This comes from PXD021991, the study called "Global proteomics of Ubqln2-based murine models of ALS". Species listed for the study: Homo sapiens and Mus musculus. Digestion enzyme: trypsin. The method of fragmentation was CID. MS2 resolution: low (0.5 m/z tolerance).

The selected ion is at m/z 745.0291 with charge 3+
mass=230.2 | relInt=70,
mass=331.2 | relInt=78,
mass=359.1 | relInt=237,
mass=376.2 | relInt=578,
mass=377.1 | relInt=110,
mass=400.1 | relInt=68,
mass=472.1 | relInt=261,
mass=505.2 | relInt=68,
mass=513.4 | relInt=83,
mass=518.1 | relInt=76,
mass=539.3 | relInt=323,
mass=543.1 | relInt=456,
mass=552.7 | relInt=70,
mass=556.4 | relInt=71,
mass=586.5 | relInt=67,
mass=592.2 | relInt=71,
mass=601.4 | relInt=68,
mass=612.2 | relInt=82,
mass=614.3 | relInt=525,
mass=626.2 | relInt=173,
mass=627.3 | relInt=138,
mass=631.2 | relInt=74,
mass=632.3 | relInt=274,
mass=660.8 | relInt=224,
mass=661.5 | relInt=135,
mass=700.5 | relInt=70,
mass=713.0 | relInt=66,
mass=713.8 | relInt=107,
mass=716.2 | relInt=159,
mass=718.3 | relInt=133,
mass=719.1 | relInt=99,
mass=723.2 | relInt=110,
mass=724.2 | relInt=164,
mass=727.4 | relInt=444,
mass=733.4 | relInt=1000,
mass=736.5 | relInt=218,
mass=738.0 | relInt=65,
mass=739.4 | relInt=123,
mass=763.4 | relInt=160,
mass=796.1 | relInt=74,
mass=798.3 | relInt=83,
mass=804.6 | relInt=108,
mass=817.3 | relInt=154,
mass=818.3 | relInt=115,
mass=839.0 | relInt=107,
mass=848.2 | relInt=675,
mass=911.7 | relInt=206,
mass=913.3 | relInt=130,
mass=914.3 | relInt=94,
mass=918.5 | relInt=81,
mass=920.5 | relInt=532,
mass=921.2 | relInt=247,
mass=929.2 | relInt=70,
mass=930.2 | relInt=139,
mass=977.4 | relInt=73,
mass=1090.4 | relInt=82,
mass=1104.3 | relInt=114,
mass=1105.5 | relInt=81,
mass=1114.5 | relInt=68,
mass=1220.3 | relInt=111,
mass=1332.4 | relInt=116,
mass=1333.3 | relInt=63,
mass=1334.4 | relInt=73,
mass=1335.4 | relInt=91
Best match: (tmt)-GLGQMTTN(deam)ADTDGDSYK(tmt)
Est. probability: 0.90
Modified residues: a TMT 6/10/11-plex tag on the N-terminus, deamidation on N8 and a TMT 6/10/11-plex tag on K17
Theoretical neutral mass: 2232.0622 Da
Matched intensity: 41%
Backbone bonds with an ion: 10 of 16
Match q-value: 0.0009
Source protein: Beta-adducin (Add2, Q9QYB8)
Position in protein: 664-680
Neutral mass: 2232.065 Da
Order taken from the database: G1-L2, G3-M5, N8-A9, D10-T11, G13-D14
Identified fragments: 359.1: y1-NH3 | 376.2: y1 | 377.1: y1 13C | 400.1: b2 | 539.3: y2 | 552.7: b9^2+ | 556.4: y8-H2O^2+ | 626.2: y3 | 660.8: b11^2+ | 716.2: b5 | 718.3: b12^2+ | 723.2: y4-H2O | 724.2: y4-NH3 | 798.3: y5 | 804.6: b14^2+ | 817.3: b6 | 839.0: b15-H2O^2+ | 848.2: b15^2+ | 913.3: y6 | 914.3: y6 13C | 918.5: b7 | 920.5: b16-H2O^2+ | 929.2: b16^2+